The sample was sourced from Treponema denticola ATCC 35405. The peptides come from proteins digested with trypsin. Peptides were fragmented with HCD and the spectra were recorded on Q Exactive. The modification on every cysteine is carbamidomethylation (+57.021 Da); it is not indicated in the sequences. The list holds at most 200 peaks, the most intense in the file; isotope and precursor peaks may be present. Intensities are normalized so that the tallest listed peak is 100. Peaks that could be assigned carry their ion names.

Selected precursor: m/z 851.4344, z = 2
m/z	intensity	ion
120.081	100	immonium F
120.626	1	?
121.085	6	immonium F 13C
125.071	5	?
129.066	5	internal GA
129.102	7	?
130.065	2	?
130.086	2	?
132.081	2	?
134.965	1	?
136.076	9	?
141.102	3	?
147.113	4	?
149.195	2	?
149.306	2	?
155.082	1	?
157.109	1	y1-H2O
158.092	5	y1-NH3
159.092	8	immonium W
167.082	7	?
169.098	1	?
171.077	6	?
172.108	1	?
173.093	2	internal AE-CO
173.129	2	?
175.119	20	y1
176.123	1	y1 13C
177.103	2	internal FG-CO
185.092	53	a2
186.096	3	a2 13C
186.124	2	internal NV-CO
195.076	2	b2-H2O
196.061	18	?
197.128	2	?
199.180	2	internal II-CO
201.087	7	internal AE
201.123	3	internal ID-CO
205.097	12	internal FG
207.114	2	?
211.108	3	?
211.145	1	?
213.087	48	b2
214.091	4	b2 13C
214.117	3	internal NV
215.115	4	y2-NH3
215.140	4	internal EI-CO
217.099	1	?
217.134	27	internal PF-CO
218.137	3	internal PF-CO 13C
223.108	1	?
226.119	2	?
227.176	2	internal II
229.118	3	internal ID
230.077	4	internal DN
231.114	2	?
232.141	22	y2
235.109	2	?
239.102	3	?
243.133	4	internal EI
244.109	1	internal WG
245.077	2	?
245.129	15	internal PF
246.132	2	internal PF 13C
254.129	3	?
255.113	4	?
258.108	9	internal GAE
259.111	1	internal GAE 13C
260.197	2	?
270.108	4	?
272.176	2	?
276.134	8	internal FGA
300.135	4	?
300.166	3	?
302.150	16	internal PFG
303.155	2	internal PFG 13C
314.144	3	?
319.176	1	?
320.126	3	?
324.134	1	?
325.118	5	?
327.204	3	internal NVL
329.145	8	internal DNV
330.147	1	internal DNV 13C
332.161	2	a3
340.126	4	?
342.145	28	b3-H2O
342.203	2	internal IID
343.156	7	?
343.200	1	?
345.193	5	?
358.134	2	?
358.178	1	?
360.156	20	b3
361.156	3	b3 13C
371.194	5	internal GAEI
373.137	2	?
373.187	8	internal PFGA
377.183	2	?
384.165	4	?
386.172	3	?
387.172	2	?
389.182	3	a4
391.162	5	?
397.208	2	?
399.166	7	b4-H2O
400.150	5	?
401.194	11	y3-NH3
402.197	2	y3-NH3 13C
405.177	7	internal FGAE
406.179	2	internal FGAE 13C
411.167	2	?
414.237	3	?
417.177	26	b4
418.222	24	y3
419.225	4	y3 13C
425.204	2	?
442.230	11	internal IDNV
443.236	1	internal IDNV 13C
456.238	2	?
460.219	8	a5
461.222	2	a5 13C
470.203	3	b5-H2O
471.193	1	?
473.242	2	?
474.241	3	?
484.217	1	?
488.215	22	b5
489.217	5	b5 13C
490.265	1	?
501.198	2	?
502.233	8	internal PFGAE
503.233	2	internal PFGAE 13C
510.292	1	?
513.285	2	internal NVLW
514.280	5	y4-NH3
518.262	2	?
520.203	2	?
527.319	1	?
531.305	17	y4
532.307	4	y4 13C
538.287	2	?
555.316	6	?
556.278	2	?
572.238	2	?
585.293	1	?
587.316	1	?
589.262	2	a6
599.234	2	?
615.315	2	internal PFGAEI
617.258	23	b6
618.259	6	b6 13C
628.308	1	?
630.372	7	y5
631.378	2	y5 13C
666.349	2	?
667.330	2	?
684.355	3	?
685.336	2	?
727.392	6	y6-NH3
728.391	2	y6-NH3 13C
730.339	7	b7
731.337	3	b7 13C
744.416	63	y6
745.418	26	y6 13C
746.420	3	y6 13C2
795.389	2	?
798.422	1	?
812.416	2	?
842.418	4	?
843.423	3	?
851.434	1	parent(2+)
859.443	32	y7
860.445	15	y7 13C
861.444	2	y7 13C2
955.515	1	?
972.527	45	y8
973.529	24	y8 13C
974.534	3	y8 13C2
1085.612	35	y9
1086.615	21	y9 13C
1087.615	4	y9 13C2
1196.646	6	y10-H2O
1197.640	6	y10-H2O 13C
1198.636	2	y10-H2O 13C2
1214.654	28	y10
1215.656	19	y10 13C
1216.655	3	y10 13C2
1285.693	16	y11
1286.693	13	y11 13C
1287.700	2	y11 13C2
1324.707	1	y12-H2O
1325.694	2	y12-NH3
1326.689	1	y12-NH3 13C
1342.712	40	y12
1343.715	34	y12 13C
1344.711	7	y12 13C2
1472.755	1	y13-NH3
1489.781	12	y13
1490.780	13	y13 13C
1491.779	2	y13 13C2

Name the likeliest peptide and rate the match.
DPFGAEIIDNVLWGR
Confidence: 99%

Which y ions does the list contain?
y1, y2, y3, y4, y5, y6, y7, y8, y9, y10, y11, y12 and y13.